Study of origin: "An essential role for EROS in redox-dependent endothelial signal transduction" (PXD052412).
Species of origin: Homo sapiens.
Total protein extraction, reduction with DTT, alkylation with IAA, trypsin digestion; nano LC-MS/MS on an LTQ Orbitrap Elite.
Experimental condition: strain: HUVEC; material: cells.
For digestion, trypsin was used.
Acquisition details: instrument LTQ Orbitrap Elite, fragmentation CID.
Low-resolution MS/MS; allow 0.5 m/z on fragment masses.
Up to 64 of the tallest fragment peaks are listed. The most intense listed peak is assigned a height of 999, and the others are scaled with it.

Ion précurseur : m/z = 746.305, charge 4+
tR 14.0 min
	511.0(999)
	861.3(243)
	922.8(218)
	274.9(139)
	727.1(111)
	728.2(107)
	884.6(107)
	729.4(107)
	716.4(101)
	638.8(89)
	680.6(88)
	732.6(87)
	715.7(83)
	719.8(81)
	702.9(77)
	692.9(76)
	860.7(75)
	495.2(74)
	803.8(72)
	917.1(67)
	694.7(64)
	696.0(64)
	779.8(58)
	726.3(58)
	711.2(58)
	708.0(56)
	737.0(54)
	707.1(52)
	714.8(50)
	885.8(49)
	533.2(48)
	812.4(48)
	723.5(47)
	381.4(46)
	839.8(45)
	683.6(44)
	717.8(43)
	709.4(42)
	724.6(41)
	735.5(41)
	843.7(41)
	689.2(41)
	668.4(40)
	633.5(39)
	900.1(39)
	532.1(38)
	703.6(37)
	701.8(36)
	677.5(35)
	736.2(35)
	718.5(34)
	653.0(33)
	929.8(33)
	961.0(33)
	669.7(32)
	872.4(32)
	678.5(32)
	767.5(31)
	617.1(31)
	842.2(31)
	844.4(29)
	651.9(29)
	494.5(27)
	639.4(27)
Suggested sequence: TDN(deam)AGDQHGGGGGGGGGAGAAGGGGGGENYDDPHK
ID confidence: 0.45
Close rivals: TDNAGDQHGGGGGGGGGAGAAGGGGGGENYDDPHK isolated at M+1, probability 0.25; TDNAGDQ(deam)HGGGGGGGGGAGAAGGGGGGENYDDPHK, probability 0.20
Protein match: Heterogeneous nuclear ribonucleoprotein L (HNRNPL, P14866); Position in protein: 63-97; Species: Homo sapiens; Observed mass: 2981.191 Da
Labelled peaks, assuming the first: 922.8 -> y33+++, 884.6 -> y32+++, 680.6 -> y14++, 715.7 -> y15++, 381.4 -> y3